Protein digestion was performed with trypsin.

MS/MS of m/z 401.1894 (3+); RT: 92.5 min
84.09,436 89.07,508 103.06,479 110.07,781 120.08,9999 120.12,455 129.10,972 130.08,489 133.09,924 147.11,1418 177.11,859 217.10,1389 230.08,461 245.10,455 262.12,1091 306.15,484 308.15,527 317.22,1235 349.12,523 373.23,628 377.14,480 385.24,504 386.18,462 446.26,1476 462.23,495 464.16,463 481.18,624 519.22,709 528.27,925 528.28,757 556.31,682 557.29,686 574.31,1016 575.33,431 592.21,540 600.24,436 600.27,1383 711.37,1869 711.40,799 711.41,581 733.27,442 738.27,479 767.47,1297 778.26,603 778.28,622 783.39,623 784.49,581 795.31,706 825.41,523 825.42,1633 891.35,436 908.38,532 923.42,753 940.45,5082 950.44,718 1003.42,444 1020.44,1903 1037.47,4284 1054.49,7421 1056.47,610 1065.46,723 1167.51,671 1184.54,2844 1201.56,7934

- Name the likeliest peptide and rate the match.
  FNDNHQEGLK
How sure: 0.99
Could also be: none

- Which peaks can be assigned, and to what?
  * 110.07 = imm H
* 120.08 = imm F
* 129.10 = y1-18
* 147.11 = y1
* 245.10 = b2-17
* 262.12 = b2
* 317.22 = y3
* 377.14 = b3
* 446.26 = y4
* 481.18 = int. NDNH
* 519.22 = b9-18^2+
* 556.31 = y5-18
* 557.29 = y5-17
* 574.31 = y5
* 711.37 = y6
* 825.42 = y7
* 923.42 = y8-17
* 940.45 = y8
* 1037.47 = y9-17
* 1054.49 = y9
* 1201.56 = parent

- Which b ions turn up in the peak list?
  b2 and b3.

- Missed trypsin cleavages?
  The peptide contains none.

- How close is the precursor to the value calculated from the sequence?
  By calculation the m/z is 401.1914, which means an error of -5.0 ppm.

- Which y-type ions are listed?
  y1, y3, y4, y5, y6, y7, y8 and y9.